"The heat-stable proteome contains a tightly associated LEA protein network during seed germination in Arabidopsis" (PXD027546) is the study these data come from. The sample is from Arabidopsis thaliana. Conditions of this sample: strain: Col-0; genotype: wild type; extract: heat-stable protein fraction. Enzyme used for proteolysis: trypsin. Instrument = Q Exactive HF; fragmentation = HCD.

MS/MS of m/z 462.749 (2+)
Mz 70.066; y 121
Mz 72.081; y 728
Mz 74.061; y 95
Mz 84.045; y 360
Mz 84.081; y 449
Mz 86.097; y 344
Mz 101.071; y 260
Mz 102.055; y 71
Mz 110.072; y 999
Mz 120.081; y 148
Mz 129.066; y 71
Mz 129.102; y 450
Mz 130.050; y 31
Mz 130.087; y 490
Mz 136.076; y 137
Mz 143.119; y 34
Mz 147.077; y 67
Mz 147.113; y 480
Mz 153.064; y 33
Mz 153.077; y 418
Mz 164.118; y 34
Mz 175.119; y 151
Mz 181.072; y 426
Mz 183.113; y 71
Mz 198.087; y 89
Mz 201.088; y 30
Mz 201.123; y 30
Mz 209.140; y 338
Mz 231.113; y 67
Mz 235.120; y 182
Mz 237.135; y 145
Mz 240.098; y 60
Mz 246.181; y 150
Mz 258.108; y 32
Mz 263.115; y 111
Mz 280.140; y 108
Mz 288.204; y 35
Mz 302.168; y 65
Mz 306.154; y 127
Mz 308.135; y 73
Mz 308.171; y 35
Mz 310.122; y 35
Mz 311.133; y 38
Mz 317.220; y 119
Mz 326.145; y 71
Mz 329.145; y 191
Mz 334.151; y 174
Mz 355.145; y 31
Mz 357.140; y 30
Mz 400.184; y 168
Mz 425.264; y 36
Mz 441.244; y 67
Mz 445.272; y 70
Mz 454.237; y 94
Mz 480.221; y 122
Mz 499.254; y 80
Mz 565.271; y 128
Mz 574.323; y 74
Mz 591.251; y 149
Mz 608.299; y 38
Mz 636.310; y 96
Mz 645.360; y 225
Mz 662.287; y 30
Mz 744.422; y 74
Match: (carb)-HVAEQAVK (probable, 90%)
Chemical formula: C39H65N13O13
Monoisotopic mass: 923.4825 Da
Intensity explained: 67%
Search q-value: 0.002
Residues whose order the peaks leave open: none
Explained peaks:
Mz 70.066; y 121; assignment ?
Mz 72.081; y 728; assignment Imm-V
Mz 74.061; y 95; assignment ?
Mz 84.045; y 360; assignment Imm-E-H2O
Mz 84.081; y 449; assignment Imm-K-NH3
Mz 86.097; y 344; assignment ?
Mz 101.071; y 260; assignment Imm-Q
Mz 102.055; y 71; assignment Imm-E
Mz 110.072; y 999; assignment Imm-H
Mz 120.081; y 148; assignment ?
Mz 129.066; y 71; assignment ?
Mz 129.102; y 450; assignment y1-H2O
Mz 130.050; y 31; assignment ?
Mz 130.087; y 490; assignment y1-NH3
Mz 136.076; y 137; assignment ?
Mz 143.119; y 34; assignment ?
Mz 147.077; y 67; assignment ?
Mz 147.113; y 480; assignment y1
Mz 153.064; y 33; assignment ?
Mz 153.077; y 418; assignment a1
Mz 164.118; y 34; assignment ?
Mz 175.119; y 151; assignment ?
Mz 181.072; y 426; assignment b1
Mz 183.113; y 71; assignment ?
Mz 198.087; y 89; assignment ?
Mz 201.088; y 30; assignment AE internal
Mz 201.123; y 30; assignment ?
Mz 209.140; y 338; assignment ?
Mz 231.113; y 67; assignment ?
Mz 235.120; y 182; assignment ?
Mz 237.135; y 145; assignment ?
Mz 240.098; y 60; assignment EQ-H2O internal
Mz 246.181; y 150; assignment y2
Mz 258.108; y 32; assignment EQ internal
Mz 263.115; y 111; assignment ?
Mz 280.140; y 108; assignment b2
Mz 288.204; y 35; assignment ?
Mz 302.168; y 65; assignment ?
Mz 306.154; y 127; assignment ?
Mz 308.135; y 73; assignment ?
Mz 308.171; y 35; assignment ?
Mz 310.122; y 35; assignment ?
Mz 311.133; y 38; assignment AEQ-H2O internal
Mz 317.220; y 119; assignment y3
Mz 326.145; y 71; assignment ?
Mz 329.145; y 191; assignment AEQ internal
Mz 334.151; y 174; assignment ?
Mz 355.145; y 31; assignment ?
Mz 357.140; y 30; assignment ?
Mz 400.184; y 168; assignment AEQA internal
Mz 425.264; y 36; assignment ?
Mz 441.244; y 67; assignment ?
Mz 445.272; y 70; assignment y4
Mz 454.237; y 94; assignment precursor-NH3²⁺
Mz 480.221; y 122; assignment b4
Mz 499.254; y 80; assignment ?
Mz 565.271; y 128; assignment ?
Mz 574.323; y 74; assignment y5
Mz 591.251; y 149; assignment b5-NH3
Mz 608.299; y 38; assignment ?
Mz 636.310; y 96; assignment ?
Mz 645.360; y 225; assignment y6
Mz 662.287; y 30; assignment b6-NH3
Mz 744.422; y 74; assignment y7